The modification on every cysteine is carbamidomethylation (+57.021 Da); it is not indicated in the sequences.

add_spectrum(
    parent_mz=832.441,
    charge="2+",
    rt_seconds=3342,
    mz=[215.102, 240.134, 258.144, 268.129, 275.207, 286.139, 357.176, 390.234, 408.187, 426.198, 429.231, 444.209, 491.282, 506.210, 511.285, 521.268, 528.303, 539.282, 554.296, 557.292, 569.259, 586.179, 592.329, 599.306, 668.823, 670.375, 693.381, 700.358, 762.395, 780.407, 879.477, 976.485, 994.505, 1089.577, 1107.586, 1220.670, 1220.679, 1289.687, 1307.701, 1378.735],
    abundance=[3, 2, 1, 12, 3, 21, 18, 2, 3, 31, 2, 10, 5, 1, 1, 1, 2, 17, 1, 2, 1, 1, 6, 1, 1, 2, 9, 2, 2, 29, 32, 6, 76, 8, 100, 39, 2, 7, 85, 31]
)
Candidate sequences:
1) (+27.99)-VSAASLLDVSTTTDKK - 0.90
PTMs: formylation on the N-terminus | Formula: C70H122N18O28 | Share of listed intensity explained: 97% | Cleavages seen: 13 of 15 | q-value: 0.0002 | Protein match: Oxygen-evolving enhancer protein 2, chloroplastic (PSBP, P11471) | Residues: 165-180 | Precursor neutral mass: 1662.867 Da | Order taken from the database: V1-S2
Peak annotations: 215.10 [b2+] | 258.14 [a3+] | 268.13 [b3-H2O+] | 275.21 [y2+] | 286.14 [b3+] | 357.18 [b4+] | 390.23 [y3+] | 426.20 [b5-H2O+] | 429.23 [internal SLLD] | 444.21 [b5+] | 491.28 [y4+] | 539.28 [b6-H2O+] | 554.30 [y10++] | 557.29 [b6+] | 592.33 [y5+] | 670.38 [b7+] | 693.38 [y6+] | 762.40 [y7-H2O+] | 780.41 [y7+] | 879.48 [y8+] | 976.49 [y9-H2O+] | 994.51 [y9+] | 1089.58 [y10-H2O+] | 1107.59 [y10+] | 1220.67 [y11+] | 1289.69 [y12-H2O+] | 1307.70 [y12+] | 1378.74 [y13+]

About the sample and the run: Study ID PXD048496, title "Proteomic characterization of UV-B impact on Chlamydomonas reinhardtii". The sample analysed here came from Chlamydomonas reinhardtii. Sample conditions: material: cells, membrane-enriched pellet; treatment: control (UV-B blocked); time: 16 h; medium: High Salt Medium. The peptides result from digestion with trypsin. Acquisition was done on Q Exactive HF.